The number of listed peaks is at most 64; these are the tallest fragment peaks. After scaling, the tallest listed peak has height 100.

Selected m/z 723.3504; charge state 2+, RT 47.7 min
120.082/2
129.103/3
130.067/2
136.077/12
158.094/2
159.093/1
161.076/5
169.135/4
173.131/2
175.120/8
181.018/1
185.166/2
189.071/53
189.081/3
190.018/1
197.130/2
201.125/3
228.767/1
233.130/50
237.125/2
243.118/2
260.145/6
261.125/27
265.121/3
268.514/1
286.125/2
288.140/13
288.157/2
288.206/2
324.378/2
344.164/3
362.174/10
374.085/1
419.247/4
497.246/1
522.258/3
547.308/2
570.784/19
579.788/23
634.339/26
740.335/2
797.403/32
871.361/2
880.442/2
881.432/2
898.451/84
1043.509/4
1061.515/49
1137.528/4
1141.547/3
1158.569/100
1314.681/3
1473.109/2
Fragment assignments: 175.120 y1+; 288.206 y2+; 419.247 y3+; 547.308 y4+; 634.339 y5+; 797.403 y6+; 898.451 y7+; 1061.515 y8+; 1158.569 y9+; 579.788 y9++; 189.071 b2+; 288.140 b3+; 158.094 y1-NH3+; 880.442 y7-H2O+; 881.432 y7-NH3+; 1043.509 y8-H2O+; 522.258 y8-H2O++; 1141.547 y9-NH3+; 570.784 y9-H2O++; 161.076 a2+; 260.145 a3+; 169.135 internal VP-CO; 197.130 internal VP; 233.130 internal PY-CO; 237.125 internal YT-CO; 261.125 internal PY; 265.121 internal YT; 344.164 internal PYT-H2O; 362.174 internal PYT; 740.335 internal PYTYSQ; 136.077 immonium Y
Hits:
1) MGVPYTYSQMLR 99%
Modifications: none
Molecular formula: C64H100N16O18S2
Theoretical neutral mass: 1444.6843 Da
Mass error: +1.4 ppm
Bonds covered: 10 of 11
Neutral mass: 1444.686 Da

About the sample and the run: Proteins were cut into peptides with trypsin. For these measurements the instrument was Orbitrap Exploris 480 and fragmentation was done by HCD.